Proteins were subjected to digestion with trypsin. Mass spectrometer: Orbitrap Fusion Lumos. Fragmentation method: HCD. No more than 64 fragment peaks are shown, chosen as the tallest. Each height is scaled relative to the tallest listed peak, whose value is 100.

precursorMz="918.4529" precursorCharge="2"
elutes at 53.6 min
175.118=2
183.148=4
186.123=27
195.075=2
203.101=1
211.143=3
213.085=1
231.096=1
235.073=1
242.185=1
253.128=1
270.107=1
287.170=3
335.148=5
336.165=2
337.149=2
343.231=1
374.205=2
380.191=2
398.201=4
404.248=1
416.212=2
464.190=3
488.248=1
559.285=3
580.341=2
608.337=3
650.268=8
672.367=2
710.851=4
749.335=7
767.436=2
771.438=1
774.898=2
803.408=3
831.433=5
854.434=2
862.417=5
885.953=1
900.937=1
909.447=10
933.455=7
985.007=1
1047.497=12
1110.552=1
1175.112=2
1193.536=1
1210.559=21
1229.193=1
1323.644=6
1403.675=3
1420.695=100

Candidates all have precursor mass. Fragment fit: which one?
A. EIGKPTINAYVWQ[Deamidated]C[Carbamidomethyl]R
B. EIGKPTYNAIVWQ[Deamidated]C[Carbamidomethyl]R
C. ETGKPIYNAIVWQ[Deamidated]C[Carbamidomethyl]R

The answer is ETGKPIYNAIVWQ[Deamidated]C[Carbamidomethyl]R, option C.

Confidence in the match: 99%
What each peak is:
175.118 y1
183.148 PI-CO internal
186.123 GK internal
203.101 a2
211.143 PI internal
213.085 b2-H2O
231.096 b2
270.107 b3-H2O
287.170 TGK internal
335.148 y2
374.205 PIY internal
398.201 b4-H2O
416.212 b4
464.190 y3
488.248 PIYN internal
559.285 PIYNA internal
608.337 b6-H2O
650.268 y4
672.367 PIYNAI internal
710.851 y11^2
749.335 y5
774.898 y12^2
803.408 y13^2
862.417 y6
909.447 precursor-H2O^2
933.455 y7
1047.497 y8
1193.536 y9-NH3
1210.559 y9
1323.644 y10
1403.675 y11-NH3
1420.695 y11